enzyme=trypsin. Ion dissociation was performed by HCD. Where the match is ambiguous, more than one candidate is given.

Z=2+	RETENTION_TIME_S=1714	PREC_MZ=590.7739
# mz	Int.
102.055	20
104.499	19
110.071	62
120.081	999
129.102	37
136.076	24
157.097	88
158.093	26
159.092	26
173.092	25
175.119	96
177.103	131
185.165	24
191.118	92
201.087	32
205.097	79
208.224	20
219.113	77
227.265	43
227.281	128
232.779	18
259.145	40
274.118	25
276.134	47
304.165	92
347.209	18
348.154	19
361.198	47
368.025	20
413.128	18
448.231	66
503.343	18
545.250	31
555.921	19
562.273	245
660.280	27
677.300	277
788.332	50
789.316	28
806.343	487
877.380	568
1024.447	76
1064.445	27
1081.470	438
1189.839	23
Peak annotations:
175.119,y1 +R
361.198,y2 +W
448.231,y3 +S
562.273,y4 +N
677.300,y5 +D
806.343,y6 +E
877.380,y7 +A
1024.447,y8 +F
1081.470,y9 +G
157.097,b2 +VG
304.165,b3 +F
158.093,y1-NH3
545.250,y4-NH3
660.280,y5-NH3
788.332,y6-H2O
789.316,y6-NH3
1064.445,y9-NH3
129.102,a2
173.092,AE-CO internal
177.103,GF-CO internal
191.118,FA-CO internal
201.087,AE internal
205.097,GF internal
219.113,FA internal
274.118,SW internal
276.134,GFA internal
348.154,FAE internal
102.055,imm. E
120.081,imm. F
159.092,imm. W
Peptide matches:
#1 VGFAEDNSWR (confidence 0.99)
Modified residues: none
Calculated monoisotopic mass: 1179.5309 Da
Backbone bonds with an ion: 9 of 9
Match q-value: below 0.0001
Measured neutral mass: 1179.533 Da
Stretches of unproven order: none